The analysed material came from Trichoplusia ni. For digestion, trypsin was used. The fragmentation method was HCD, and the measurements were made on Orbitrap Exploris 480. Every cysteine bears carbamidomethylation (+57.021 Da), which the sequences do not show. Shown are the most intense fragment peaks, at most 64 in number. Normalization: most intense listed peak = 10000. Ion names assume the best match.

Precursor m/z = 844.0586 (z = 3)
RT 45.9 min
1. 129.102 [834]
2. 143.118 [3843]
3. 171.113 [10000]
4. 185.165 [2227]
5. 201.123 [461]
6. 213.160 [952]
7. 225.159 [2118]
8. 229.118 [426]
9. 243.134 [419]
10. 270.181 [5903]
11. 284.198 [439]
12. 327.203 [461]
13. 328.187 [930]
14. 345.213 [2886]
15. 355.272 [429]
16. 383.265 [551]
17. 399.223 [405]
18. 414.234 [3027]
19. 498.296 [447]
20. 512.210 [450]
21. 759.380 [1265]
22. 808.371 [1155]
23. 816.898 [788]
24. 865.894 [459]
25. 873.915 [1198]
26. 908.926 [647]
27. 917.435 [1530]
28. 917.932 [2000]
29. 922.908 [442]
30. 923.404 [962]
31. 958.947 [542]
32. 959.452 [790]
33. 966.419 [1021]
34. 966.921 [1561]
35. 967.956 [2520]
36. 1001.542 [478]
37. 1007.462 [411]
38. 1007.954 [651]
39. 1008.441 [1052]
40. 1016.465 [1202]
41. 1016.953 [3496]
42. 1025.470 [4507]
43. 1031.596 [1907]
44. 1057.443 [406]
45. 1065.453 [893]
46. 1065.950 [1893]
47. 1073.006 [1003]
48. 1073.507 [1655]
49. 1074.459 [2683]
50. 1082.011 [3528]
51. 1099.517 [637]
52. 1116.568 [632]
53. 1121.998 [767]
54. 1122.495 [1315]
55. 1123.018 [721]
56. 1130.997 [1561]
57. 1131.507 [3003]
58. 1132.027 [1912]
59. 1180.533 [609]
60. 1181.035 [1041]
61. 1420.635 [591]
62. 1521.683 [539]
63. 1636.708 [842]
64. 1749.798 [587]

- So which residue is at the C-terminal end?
  The residue is lysine (K).

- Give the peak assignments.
  y3 +PTK at 345.213 | y4 +S[+79.9663] at 512.210 | y9 at 1099.517 | y14^2+ at 808.371 | y16^2+ +ND at 922.908 | y17^2+ +S at 966.419 | y18^2+ +T at 1016.953 | y19^2+ +D at 1074.459 | y20^2+ +L at 1130.997 | y21^2+ +V at 1180.533 | b2 +VA at 171.113 | b3 +V at 270.181 | b4 +L at 383.265 | b5 +D at 498.296 | y1-18 at 129.102 | y3-18 at 327.203 | y3-17 at 328.187 | y4-98 at 414.234 | y9-98 at 1001.542 | y10-98 at 1116.568 | y14-98^2+ at 759.380 | y15-98^2+ at 816.898 | y16-98^2+ at 873.915 | y17-98^2+ at 917.435 | y18-98^2+ at 967.956 | y18-17^2+ at 1008.441 | y19-98^2+ at 1025.470 | y19-18^2+ at 1065.453 | y19-17^2+ at 1065.950 | y20-98^2+ at 1082.011 | y20-18^2+ at 1121.998 | y20-17^2+ at 1122.495 | a2 at 143.118 | a4 at 355.272 | internal-VL-28 at 185.165 | internal-LD-28 at 201.123 | internal-VL at 213.160 | internal-LD at 229.118 | internal-AVL at 284.198 | internal-AVLD at 399.223 | y17-98^2+ isotope at 917.932 | y16^2+ isotope at 923.404 | y17^2+ isotope at 966.921 | y20^2+ isotope at 1131.507 | y21^2+ isotope at 1181.035

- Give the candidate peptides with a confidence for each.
  VAVLDTSNDSSNLDSSREKS[+79.9663]PTK
ID confidence: 0.98
Lower-ranked matches: -

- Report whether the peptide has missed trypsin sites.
  Count: 2. Location: after R17 and K19.

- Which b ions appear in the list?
  b2, b3, b4 and b5.